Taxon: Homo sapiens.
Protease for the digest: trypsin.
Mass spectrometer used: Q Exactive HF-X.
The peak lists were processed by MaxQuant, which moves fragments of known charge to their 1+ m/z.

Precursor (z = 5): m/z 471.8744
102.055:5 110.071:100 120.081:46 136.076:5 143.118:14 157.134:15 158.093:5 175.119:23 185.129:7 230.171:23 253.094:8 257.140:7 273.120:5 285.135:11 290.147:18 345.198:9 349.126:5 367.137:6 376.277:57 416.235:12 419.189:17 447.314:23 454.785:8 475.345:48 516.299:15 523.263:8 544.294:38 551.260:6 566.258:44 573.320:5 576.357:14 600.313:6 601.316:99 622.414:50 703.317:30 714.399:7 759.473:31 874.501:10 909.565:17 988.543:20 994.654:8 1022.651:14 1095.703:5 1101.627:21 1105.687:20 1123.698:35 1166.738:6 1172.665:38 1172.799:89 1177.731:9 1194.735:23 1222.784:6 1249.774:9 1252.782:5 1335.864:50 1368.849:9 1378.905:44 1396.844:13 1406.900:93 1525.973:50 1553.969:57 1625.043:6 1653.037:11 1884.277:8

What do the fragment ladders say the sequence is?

At charge 5+, a precursor m/z of 471.8744 gives a neutral mass of 2354.336 Da.

In the y series, reading runs from the C-terminus and begins at water plus a proton (19.018):
y1 175.119: +156.101 = R
y2 290.147: +115.028 = D
y3 419.189: +129.042 = E
y4 566.258: +147.069 = F
y5 703.317: +137.059 = H
Taking the last y ion from MH+ leaves 1652.03 = a stretch that the mass alone does not identify

From the N-terminus, the b series, with one proton (1.007) as its origin:
b? 1172.799: +1171.792 = a stretch that the mass alone does not identify
b? 1335.864: +163.065 = Y
b? 1406.900: +71.036 = A
b? 1553.969: +147.069 = F
b? 1653.037: +99.068 = V

Together the steps give <1171.792>YAFVHFEDR, with each open stretch written as its mass.

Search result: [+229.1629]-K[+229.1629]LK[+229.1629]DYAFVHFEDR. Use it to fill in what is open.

Gap 1171.792 -> [+229.1629]-K[+229.1629]LK[+229.1629]D (1171.790)
Its calculated mass is 2354.336 Da, and the precursor gives 2354.336.

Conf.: 0.99
Interpreted peaks:
110.071 → imm. H
1406.900 → b6
1172.799 → b4
1553.969 → b7
1335.864 → b5
1525.973 → a7
120.081 → imm. F
1378.905 → a6
566.258 → y4
703.317 → y5
230.171 → intact tag
175.119 → y1
290.147 → y2
419.189 → y3
1653.037 → b8
1625.043 → a8
136.076 → imm. Y
273.120 → y2-NH3
102.055 → imm. E
158.093 → y1-NH3